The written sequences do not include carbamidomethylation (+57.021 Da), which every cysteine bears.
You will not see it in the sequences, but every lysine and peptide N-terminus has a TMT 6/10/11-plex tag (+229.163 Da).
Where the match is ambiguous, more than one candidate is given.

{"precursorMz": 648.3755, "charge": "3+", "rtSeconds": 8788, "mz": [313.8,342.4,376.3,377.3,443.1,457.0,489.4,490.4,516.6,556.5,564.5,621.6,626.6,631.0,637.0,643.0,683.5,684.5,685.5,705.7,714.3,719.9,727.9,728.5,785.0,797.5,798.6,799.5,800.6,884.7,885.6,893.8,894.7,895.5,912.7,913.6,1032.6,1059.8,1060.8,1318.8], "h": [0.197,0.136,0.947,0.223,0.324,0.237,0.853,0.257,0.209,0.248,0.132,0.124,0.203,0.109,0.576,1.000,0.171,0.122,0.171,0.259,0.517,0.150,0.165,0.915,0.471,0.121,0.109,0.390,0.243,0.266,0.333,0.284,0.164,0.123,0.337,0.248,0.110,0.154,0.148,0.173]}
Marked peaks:
m/z 376.3: y1
m/z 489.4: y2
m/z 799.5: b5
m/z 912.7: b6
m/z 443.1: y6(2+)
m/z 884.7: y6
m/z 490.4: y2 M+1
m/z 913.6: b6 M+1
m/z 556.5: b3
m/z 457.0: b6(2+)
m/z 377.3: y1 M+1
m/z 516.6: y7(2+)
m/z 626.6: y3
m/z 313.8: y3(2+)
m/z 683.5: y4
m/z 685.5: b4
m/z 727.9: b11(2+)
m/z 1059.8: b7
m/z 342.4: y4(2+)
m/z 797.5: y5
m/z 631.0: b9(2+)
Rank 1: NLVENLFSNGHIK [99%]
Calculated mass: 1942.1042 Da; Precursor error: +0.2 ppm; Matched intensity: 50%; Bond coverage: 10 of 12; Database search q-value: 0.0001; Neutral mass: 1942.105 Da; Residues whose order the peaks leave open: N1-V3

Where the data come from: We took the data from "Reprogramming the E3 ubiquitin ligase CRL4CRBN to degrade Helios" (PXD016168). Origin (species): Homo sapiens. Experimental condition: run type: fraction series; strain: Jurkat; material: cells; health: T-cell acute lymphoblastic leukemia cell line; time: 4 hours; tmt channels: vehicle (DMSO) x3, ALV1 1 µM, ALV2 1 µM; fraction: 17. The protease here was trypsin. Instrument = Orbitrap Fusion Lumos; fragmentation = CID. Expect fragment mass errors of up to 0.5 m/z.